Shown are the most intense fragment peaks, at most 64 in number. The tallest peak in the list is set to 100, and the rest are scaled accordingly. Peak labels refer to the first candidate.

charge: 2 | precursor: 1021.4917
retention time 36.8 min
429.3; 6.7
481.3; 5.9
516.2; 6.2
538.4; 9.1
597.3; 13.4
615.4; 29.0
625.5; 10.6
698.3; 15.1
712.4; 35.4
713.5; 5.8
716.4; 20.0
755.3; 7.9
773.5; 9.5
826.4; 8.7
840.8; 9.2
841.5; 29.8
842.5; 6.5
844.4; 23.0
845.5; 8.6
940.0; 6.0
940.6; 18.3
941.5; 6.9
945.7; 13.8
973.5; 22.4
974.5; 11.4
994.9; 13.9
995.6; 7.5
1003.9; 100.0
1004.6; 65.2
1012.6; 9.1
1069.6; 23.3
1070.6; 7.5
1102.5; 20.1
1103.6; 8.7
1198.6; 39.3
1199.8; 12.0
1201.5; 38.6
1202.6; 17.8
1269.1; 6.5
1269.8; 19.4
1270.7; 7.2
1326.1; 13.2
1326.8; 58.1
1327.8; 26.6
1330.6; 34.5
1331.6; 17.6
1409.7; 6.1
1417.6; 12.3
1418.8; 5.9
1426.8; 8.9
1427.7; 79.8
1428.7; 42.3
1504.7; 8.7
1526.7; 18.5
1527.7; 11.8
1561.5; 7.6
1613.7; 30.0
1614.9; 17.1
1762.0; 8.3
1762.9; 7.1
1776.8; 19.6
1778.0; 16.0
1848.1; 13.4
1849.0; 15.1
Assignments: 1427.7 = y14 | 1326.8 = y13 | 1428.7 = y14 isotope | 1198.6 = y11 | 1201.5 = b12 | 712.4 = y7 | 1330.6 = b13 | 1613.7 = y16 | 841.5 = y8 | 615.4 = b6 | 1327.8 = y13 isotope | 1069.6 = y10 | 844.4 = b9 | 973.5 = b10 | 1102.5 = b11 | 716.4 = b7 | 1776.8 = y17 | 1269.8 = y12 | 1526.7 = y15 | 940.6 = y9 | 1202.6 = b12 isotope | 1331.6 = b13 isotope | 1614.9 = y16 isotope | 1778.0 = y17 isotope | 1849.0 = y18 isotope | 698.3 = b7-H2O | 945.7 = b19^2 | 597.3 = b6-H2O | 1848.1 = y18 | 1417.6 = b14 | 1199.8 = y11 isotope | 1527.7 = y15 isotope | 974.5 = b10 isotope | 625.5 = y6 | 773.5 = b8 | 538.4 = y5 | 1012.6 = precursor-H2O^2 | 1103.6 = b11 isotope | 1504.7 = b15 | 826.4 = b9-H2O | 845.5 = b9 isotope | 1762.0 = b18 | 755.3 = b8-H2O | 1070.6 = y10 isotope | 1270.7 = y12 isotope | 1762.9 = b18 isotope | 941.5 = y9 isotope | 429.3 = b4 | 842.5 = y8 isotope | 516.2 = b5 | 1409.7 = y14-H2O | 481.3 = y4 | 1418.8 = b14 isotope | 713.5 = y7 isotope
Putative peptide: GHAYSVTGAEEVESSGSLQK(+6.02) (99%)
Modifications: a heavy SILAC label on K20
Formula: C79[13C]6H134N24O34
Calculated monoisotopic mass: 2040.9696 Da
Backbone bonds with an ion: 17 of 19
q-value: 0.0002
Residues whose order the peaks leave open: G1-H2, S17-L18

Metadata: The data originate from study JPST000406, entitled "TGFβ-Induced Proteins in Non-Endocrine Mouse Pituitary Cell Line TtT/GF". Sample: Mus musculus. Recorded for this sample: strain: TtT/GF; material: cultured cells; silac mix: vehicle (light) and SB431542 TGFβ receptor I inhibitor (heavy); fraction: fraction 5. Enzymatic digestion was performed using trypsin. The peptides were measured on LTQ Orbitrap. The fragment scans are low resolution (about ±0.5 m/z).